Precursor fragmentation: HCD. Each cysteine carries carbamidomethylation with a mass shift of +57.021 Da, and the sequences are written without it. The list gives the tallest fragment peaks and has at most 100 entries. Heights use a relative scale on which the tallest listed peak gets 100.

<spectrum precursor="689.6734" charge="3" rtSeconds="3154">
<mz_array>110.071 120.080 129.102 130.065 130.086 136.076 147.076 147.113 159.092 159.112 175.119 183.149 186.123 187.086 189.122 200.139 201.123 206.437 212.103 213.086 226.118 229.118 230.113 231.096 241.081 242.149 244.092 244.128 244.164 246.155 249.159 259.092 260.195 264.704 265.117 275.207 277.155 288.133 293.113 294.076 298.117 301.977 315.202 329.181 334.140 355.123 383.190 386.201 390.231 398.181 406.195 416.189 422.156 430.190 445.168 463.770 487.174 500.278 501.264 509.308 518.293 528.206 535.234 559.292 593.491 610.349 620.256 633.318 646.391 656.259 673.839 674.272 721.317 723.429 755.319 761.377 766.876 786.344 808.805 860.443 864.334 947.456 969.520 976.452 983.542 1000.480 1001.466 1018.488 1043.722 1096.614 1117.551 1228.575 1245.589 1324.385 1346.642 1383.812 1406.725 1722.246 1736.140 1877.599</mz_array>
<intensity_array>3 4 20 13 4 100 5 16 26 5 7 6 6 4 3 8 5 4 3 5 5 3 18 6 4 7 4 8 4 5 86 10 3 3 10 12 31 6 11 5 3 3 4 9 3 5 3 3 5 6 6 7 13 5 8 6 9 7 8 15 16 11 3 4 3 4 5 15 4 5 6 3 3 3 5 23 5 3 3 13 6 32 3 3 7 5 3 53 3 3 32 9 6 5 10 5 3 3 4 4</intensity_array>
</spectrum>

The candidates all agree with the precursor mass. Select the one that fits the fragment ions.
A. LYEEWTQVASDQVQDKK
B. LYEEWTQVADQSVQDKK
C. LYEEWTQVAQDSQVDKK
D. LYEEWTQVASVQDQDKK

Option D.

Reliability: 0.99
Fragment ions:
| m/z | ion |
|---|---|
| 129.102 | y_1-H2O |
| 130.086 | y_1-NH3 |
| 136.076 | imm Y |
| 147.113 | y_1 |
| 159.092 | imm W |
| 212.103 | internal-TQ-H2O |
| 230.113 | internal-TQ |
| 231.096 | internal-EE-CO |
| 241.081 | internal-EE-H2O |
| 244.092 | internal-QD |
| 244.128 | internal-DK |
| 249.159 | a_2 |
| 259.092 | internal-EE |
| 265.117 | internal-YE-CO |
| 275.207 | y_2 |
| 277.155 | b_2 |
| 288.133 | internal-WT |
| 293.113 | internal-YE |
| 329.181 | internal-TQV |
| 386.201 | internal-QVAS |
| 390.231 | y_3 |
| 398.181 | internal-WTQ-H2O |
| 406.195 | b_3 |
| 416.189 | internal-WTQ |
| 422.156 | internal-YEE |
| 430.190 | internal-SVQD |
| 445.168 | internal-EEW |
| 487.174 | internal-QDQD |
| 500.278 | y_4-H2O |
| 501.264 | y_4-NH3 |
| 518.293 | y_4 |
| 535.234 | b_4 |
| 559.292 | y_10++ |
| 633.318 | y_5 |
| 673.839 | y_12++ |
| 721.317 | b_5 |
| 761.377 | y_6 |
| 766.876 | y_13++ |
| 860.443 | y_7 |